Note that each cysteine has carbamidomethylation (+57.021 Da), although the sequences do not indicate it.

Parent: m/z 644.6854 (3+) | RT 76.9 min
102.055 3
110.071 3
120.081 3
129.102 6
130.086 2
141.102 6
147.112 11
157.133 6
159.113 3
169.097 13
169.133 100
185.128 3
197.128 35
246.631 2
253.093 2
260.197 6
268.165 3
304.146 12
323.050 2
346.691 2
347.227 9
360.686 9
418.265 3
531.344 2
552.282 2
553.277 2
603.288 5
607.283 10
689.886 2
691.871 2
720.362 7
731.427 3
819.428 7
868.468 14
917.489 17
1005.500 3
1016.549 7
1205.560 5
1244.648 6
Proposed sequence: PVPAVSHDLVGEAEIASLK [99%]
Modified residues: none
Precursor mass error: -1.0 ppm
Bond coverage: 9 of 18
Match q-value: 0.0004
Neutral mass: 1931.034 Da
Peptide ends: one end was not made by the enzyme
Residues the ladder does not order: P1-V2, P3-L9, G11-E12, A13-E14
Peaks accounted for: 147.11 [y1]; 260.20 [y2]; 347.23 [y3]; 418.27 [y4]; 531.34 [y5]; 731.43 [y7]; 917.49 [y9]; 1016.55 [y10]; 868.47 [y17^2]; 197.13 [b2]; 129.10 [y1-18]; 130.09 [y1-17]; 169.13 [a2]; 141.10 [internal-PA-28]; 157.13 [internal-IA-28]; 169.10 [internal-PA]; 185.13 [internal-IA]; 253.09 [internal-HD]; 268.17 [internal-VPA]; 607.28 [internal-PAVSHD]; 102.06 [immonium E]; 110.07 [immonium H]

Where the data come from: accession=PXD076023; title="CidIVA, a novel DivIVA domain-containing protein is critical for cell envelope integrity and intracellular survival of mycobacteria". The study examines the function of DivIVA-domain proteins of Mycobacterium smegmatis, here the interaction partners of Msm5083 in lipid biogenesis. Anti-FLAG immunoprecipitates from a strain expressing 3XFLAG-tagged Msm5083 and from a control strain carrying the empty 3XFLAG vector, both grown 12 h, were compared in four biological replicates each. Recorded for this sample: organism: Mycobacterium smegmatis; material: cell lysate immunoprecipitate; treatment: anti-FLAG pull-down; time: 12 h growth. Digest: trypsin. Instrument used: orbitrap. Fragmentation used: HCD.